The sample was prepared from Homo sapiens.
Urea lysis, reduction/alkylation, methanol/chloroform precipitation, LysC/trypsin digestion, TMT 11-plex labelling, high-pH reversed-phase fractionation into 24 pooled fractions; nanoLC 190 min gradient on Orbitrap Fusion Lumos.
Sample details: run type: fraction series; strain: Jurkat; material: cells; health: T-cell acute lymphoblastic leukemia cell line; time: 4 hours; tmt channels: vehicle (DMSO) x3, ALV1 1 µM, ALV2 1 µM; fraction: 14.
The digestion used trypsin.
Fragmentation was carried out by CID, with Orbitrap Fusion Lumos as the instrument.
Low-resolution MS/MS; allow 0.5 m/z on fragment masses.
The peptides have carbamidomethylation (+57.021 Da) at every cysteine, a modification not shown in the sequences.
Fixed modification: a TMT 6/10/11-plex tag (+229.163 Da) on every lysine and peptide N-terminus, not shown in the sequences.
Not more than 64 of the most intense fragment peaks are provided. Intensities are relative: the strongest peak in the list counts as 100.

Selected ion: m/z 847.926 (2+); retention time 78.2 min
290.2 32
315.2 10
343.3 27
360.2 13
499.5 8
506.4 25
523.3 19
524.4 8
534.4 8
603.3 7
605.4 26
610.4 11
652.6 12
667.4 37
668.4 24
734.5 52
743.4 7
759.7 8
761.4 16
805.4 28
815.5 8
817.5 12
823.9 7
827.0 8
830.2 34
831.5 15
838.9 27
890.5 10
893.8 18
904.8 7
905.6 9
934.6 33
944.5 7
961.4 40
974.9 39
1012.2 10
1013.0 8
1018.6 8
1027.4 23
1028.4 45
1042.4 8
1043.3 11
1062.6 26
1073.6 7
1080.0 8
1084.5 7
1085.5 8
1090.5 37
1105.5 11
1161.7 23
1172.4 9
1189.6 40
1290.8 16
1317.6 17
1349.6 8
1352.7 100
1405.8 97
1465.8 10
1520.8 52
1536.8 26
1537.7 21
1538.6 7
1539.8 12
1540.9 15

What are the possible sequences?
IYVEAEQVEDDR
Probability: 99%
Lower-ranked matches: n/a

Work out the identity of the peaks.
y2 290.2
a1 315.2
b1 343.3
b2 506.4
y4 534.4
b3 605.4
b4 734.5
y6-H2O 743.4
y6 761.4
b5 805.4
parent-H2O(2+) 838.9
y7 890.5
b6 934.6
y8-NH3 944.5
y8 961.4
b7 1062.6
y9-NH3 1073.6
y9 1090.5
b8 1161.7
y10 1189.6
b9 1290.8
y11 1352.7
b10 1405.8
b11 1520.8

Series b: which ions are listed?
b1, b2, b3, b4, b5, b6, b7, b8, b9, b10 and b11.

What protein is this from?
Puromycin-sensitive aminopeptidase (NPEPPS, P55786), residues 506 to 517.

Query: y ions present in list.
y2, y4, y6, y7, y8, y9, y10 and y11.